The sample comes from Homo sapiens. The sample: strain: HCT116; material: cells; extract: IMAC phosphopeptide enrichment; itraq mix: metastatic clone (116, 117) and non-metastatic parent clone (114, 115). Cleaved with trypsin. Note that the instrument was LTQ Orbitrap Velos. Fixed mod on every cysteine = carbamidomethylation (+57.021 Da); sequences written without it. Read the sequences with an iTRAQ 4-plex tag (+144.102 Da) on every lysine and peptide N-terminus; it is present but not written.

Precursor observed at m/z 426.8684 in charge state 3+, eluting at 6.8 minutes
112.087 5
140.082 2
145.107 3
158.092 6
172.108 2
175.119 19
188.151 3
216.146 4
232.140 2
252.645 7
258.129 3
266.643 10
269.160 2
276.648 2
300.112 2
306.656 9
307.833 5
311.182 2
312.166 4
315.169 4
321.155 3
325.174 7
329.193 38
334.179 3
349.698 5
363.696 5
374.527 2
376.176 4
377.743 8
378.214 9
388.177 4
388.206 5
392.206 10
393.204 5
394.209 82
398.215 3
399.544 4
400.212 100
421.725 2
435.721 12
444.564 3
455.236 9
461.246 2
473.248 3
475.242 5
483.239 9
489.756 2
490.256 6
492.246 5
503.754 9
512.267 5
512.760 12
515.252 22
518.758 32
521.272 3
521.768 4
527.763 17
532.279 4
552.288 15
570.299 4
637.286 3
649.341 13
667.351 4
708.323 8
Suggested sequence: ACRPPGS(ph)PGR
Confidence: 99%
Mods: phosphorylation on S7
Matched intensity: 51%
Backbone bonds with an ion: 9 of 9
Peak labels: 175.119 (y1) | 232.140 (y2) | 329.193 (y3) | 216.146 (b1) | 376.176 (b2) | 532.279 (b3) | 266.643 (b3 2+) | 315.169 (b4 2+) | 363.696 (b5 2+) | 392.206 (b6 2+) | 158.092 (y1-NH3) | 311.182 (y3-H2O) | 312.166 (y3-NH3) | 398.215 (y4-H3PO4) | 455.236 (y5-H3PO4) | 552.288 (y6-H3PO4) | 276.648 (y6-H3PO4 2+) | 649.341 (y7-H3PO4) | 325.174 (y7-H3PO4 2+) | 483.239 (y9-H3PO4 2+) | 515.252 (b3-NH3) | 258.129 (b3-NH3 2+) | 306.656 (b4-NH3 2+) | 475.242 (b8-H3PO4 2+) | 503.754 (b9-H3PO4 2+) | 188.151 (a1) | 394.209 (precursor-H3PO4 3+) | 112.087 (immonium R-NH3) | 145.107 (cleaved tag)